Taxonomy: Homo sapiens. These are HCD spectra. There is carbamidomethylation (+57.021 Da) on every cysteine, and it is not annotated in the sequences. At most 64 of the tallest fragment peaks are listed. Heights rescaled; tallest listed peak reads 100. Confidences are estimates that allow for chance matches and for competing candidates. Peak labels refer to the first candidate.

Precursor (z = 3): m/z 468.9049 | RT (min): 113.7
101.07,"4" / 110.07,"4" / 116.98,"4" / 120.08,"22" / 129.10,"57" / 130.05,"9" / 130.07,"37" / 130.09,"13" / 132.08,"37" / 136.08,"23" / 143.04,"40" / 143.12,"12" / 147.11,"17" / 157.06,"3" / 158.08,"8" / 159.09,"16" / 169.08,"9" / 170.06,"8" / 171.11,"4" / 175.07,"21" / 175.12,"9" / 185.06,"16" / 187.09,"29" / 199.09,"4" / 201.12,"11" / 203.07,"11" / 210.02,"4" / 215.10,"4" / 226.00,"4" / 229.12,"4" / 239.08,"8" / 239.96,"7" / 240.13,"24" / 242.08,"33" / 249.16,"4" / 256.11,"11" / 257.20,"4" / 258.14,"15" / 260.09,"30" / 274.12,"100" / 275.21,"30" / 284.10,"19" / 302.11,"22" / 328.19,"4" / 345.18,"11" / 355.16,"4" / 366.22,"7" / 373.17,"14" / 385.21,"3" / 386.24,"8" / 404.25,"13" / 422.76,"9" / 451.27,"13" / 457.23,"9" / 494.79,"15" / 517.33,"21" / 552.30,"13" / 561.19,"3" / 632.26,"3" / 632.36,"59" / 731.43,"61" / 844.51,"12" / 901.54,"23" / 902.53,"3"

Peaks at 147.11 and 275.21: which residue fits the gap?
Difference 128.10, in line with lysine (K) (residue mass 128.09).

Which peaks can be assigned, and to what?
274.12 a2 | 731.43 y6 | 632.36 y5 | 129.10 y1-18 | 242.08 int(DSG-18) | 260.09 int(DSG) | 275.21 y2 | 240.13 int(EK-18) | 901.54 y8 | 302.11 b2 | 175.07 int(DS-28) | 517.33 y4 | 284.10 b2-18 | 147.11 y1 | 159.09 imm. W | 185.06 int(DS-18) | 258.14 int(EK) | 494.79 y9^2 | 373.17 int(DSGL) | 404.25 y3 | 130.09 y1-17 | 451.27 y8^2 | 552.30 y10^2 | 844.51 y7 | 143.12 int(GL-28) | 203.07 int(DS) | 201.12 int(DI-28) | 457.23 int(VDIE) | 422.76 y7^2 | 386.24 y3-18 | 366.22 y6^2 | 257.20 y2-18 | 328.19 int(LVD) | 229.12 int(DI) | 171.11 int(GL) | 215.10 int(VD) | 385.21 int(GLVD) | 561.19 b5

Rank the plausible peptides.
DWDSGLVDIEKK
Assignment confidence: 0.99
Other candidates: n/a